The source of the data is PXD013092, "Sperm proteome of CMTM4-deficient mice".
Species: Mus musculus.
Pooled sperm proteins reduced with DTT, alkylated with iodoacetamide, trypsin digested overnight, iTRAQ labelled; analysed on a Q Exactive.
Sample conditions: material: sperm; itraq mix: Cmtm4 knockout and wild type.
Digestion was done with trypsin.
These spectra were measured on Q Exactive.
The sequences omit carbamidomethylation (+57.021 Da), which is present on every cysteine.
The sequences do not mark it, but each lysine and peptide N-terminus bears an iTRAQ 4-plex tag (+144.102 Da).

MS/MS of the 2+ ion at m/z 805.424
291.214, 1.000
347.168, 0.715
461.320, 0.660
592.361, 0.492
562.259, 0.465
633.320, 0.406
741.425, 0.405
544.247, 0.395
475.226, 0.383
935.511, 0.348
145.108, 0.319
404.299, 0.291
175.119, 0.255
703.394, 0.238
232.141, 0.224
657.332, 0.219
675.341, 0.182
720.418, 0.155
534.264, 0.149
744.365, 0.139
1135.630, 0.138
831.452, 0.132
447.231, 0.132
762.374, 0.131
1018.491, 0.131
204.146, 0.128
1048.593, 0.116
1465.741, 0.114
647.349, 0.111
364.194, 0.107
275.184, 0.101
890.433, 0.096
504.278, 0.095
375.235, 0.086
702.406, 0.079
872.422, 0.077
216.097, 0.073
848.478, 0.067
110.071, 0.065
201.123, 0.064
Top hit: SDQSLSQQMGLK, probability 99%
PTMs: only the fixed ones | Elemental formula: C61[13C]6H116N18[15N]2O23S | Calculated monoisotopic mass: 1608.8385 Da | Share of listed intensity explained: 82% | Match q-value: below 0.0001 | Taxon: Mus musculus | Precursor neutral mass: 1608.833 Da | Stretches of unproven order: none
Peak labels:
291.214, 1.000 (y1)
347.168, 0.715 (b2)
461.320, 0.660 (y3)
592.361, 0.492 (y4)
562.259, 0.465 (b4)
633.320, 0.406 (unassigned)
741.425, 0.405 (unassigned)
544.247, 0.395 (b4-H2O)
475.226, 0.383 (b3)
935.511, 0.348 (y7)
145.108, 0.319 (tag ion)
404.299, 0.291 (y2)
175.119, 0.255 (unassigned)
703.394, 0.238 (y5-NH3)
232.141, 0.224 (b1)
657.332, 0.219 (b5-H2O)
675.341, 0.182 (b5)
720.418, 0.155 (y5)
534.264, 0.149 (a4)
744.365, 0.139 (b6-H2O)
1135.630, 0.138 (y9)
831.452, 0.132 (y6-NH3)
447.231, 0.132 (a3)
762.374, 0.131 (b6)
1018.491, 0.131 (b8)
204.146, 0.128 (a1)
1048.593, 0.116 (y8)
1465.741, 0.114 (unassigned)
647.349, 0.111 (a5)
364.194, 0.107 (unassigned)
275.184, 0.101 (unassigned)
890.433, 0.096 (b7)
504.278, 0.095 (unassigned)
375.235, 0.086 (unassigned)
702.406, 0.079 (unassigned)
872.422, 0.077 (b7-H2O)
216.097, 0.073 (int(QS))
848.478, 0.067 (y6)
110.071, 0.065 (unassigned)
201.123, 0.064 (int(SL))